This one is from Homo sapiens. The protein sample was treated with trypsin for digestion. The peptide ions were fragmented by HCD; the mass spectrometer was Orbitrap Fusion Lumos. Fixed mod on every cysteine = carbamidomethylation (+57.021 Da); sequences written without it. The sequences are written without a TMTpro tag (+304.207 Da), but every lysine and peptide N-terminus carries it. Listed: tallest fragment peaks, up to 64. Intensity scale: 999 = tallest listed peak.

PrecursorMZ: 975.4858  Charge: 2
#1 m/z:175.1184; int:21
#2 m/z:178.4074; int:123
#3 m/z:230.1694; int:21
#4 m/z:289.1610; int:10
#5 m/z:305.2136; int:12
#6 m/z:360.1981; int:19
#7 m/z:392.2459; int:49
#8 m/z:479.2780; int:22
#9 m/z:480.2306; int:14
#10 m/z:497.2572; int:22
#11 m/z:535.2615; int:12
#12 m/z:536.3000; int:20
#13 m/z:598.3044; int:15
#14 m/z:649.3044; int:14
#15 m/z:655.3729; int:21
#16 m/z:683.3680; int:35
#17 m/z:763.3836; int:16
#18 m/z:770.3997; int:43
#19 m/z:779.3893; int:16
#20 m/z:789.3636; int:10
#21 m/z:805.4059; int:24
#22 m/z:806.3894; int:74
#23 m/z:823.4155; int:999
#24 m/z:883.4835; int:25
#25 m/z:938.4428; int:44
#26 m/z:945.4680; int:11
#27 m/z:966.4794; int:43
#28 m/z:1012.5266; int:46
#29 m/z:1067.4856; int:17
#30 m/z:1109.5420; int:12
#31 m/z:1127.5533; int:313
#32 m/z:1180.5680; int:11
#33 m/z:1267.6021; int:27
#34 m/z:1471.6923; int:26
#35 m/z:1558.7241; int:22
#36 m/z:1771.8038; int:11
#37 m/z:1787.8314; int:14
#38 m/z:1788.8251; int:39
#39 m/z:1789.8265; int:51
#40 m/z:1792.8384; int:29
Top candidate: SSGFSLEDPQTHANR
Assignment confidence: firm, 99%
Next best: none
Formula: C76[13C]7H129N23[15N]2O29 | Monoisotopic mass: 1948.9564 Da | Precursor error: +0.4 ppm | Intensity explained: 86% | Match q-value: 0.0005 | Peptide ends: one end was not made by the enzyme
Ions assigned:
#1 m/z:175.1184; int:21; annotation:y1
#2 m/z:178.4074; int:123; annotation:?
#3 m/z:230.1694; int:21; annotation:?
#4 m/z:289.1610; int:10; annotation:y2
#5 m/z:305.2136; int:12; annotation:cleaved tag
#6 m/z:360.1981; int:19; annotation:y3
#7 m/z:392.2459; int:49; annotation:b1
#8 m/z:479.2780; int:22; annotation:b2
#9 m/z:480.2306; int:14; annotation:y4-NH3
#10 m/z:497.2572; int:22; annotation:y4
#11 m/z:535.2615; int:12; annotation:internal-PQTHA
#12 m/z:536.3000; int:20; annotation:b3
#13 m/z:598.3044; int:15; annotation:y5
#14 m/z:649.3044; int:14; annotation:internal-PQTHAN
#15 m/z:655.3729; int:21; annotation:a4
#16 m/z:683.3680; int:35; annotation:b4
#17 m/z:763.3836; int:16; annotation:?
#18 m/z:770.3997; int:43; annotation:b5
#19 m/z:779.3893; int:16; annotation:?
#20 m/z:789.3636; int:10; annotation:?
#21 m/z:805.4059; int:24; annotation:y7-H2O
#22 m/z:806.3894; int:74; annotation:y7-NH3
#23 m/z:823.4155; int:999; annotation:y7
#24 m/z:883.4835; int:25; annotation:b6
#25 m/z:938.4428; int:44; annotation:y8
#26 m/z:945.4680; int:11; annotation:?
#27 m/z:966.4794; int:43; annotation:prec-H2O^2
#28 m/z:1012.5266; int:46; annotation:b7
#29 m/z:1067.4856; int:17; annotation:y9
#30 m/z:1109.5420; int:12; annotation:b8-H2O
#31 m/z:1127.5533; int:313; annotation:b8
#32 m/z:1180.5680; int:11; annotation:y10
#33 m/z:1267.6021; int:27; annotation:y11
#34 m/z:1471.6923; int:26; annotation:y13
#35 m/z:1558.7241; int:22; annotation:y14
#36 m/z:1771.8038; int:11; annotation:?
#37 m/z:1787.8314; int:14; annotation:?
#38 m/z:1788.8251; int:39; annotation:?
#39 m/z:1789.8265; int:51; annotation:?
#40 m/z:1792.8384; int:29; annotation:?